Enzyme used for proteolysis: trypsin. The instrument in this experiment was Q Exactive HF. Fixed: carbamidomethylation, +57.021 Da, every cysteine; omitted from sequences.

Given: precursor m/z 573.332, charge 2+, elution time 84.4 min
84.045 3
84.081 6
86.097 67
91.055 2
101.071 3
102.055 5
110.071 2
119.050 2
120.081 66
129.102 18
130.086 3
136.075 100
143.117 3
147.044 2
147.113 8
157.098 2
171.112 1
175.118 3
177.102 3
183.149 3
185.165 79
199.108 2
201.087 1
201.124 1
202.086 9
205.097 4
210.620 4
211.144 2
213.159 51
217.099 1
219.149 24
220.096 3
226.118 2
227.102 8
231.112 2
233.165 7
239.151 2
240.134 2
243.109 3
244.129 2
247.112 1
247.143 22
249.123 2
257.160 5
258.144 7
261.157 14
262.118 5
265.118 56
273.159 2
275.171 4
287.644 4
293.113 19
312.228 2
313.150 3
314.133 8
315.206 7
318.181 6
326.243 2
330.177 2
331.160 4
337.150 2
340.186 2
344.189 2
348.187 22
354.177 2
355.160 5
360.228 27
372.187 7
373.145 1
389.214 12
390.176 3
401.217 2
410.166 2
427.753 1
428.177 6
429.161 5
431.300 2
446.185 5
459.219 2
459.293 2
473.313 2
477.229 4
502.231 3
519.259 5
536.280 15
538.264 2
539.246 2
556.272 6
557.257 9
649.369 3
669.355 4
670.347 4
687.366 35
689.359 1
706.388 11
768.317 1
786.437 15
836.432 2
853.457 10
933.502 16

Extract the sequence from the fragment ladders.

In neutral form, the 2+ precursor at m/z 573.332 has a mass of 1144.649 Da.

The y series is read from the C-terminus and starts from water plus a proton (19.018):
y1 147.113: +128.095 = K
y2 261.157: +114.044 = N
y3 348.187: +87.030 = S
y4 477.229: +129.042 = E
y6 687.366: +210.137 = a gap that could be L/I + P
y7 786.437: +99.071 = V
y8 933.502: +147.065 = F
From the final y ion to the whole peptide (MH+): 212.15 = a gap that could be L/I + V

The b series goes from the N-terminus, and its starting value is a proton (1.007):
b2 213.159: +212.152 = a gap that could be L/I + V
b3 360.228: +147.069 = F
b4 459.293: +99.065 = V

The steps fix [gap 212.152]FV[gap 210.137]ESNK, where a mass stands for residues that they leave open.

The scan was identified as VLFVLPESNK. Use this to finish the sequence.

VL weighs 212.152, for the gap of 212.152.
LP weighs 210.137, for the gap of 210.137.
Calculated mass 1144.649 Da; observed 1144.649 Da.

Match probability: 99%
Assigned peaks: 185.165 (a2) | 86.097 (L/I immonium) | 120.081 (F immonium) | 213.159 (b2) | 687.366 (y6) | 360.228 (b3) | 219.149 (internal FV-28) | 247.143 (internal FV) | 348.187 (y3) | 129.102 (y1-18) | 933.502 (y8) | 786.437 (y7) | 261.157 (y2) | 557.257 (y5-17) | 202.086 (internal SN) | 227.102 (internal PE) | 147.113 (y1) | 314.133 (internal PES) | 556.272 (y5-18) | 428.177 (internal PESN) | 84.081 (K-17 immonium) | 102.055 (E immonium) | 669.355 (y6-18) | 287.644 (y5^2) | 477.229 (y4) | 331.160 (y3-17) | 670.347 (y6-18 M+1) | 84.045 (E-18 immonium) | 130.086 (y1-17) | 183.149 (internal LP-28) | 459.219 (y4-18) | 459.293 (b4) | 199.108 (internal PE-28) | 244.129 (y2-17) | 340.186 (internal LPE) | 344.189 (y6^2) | 330.177 (y3-18) | 211.144 (internal LP) | 431.300 (a4) | 473.313 (internal LFVL)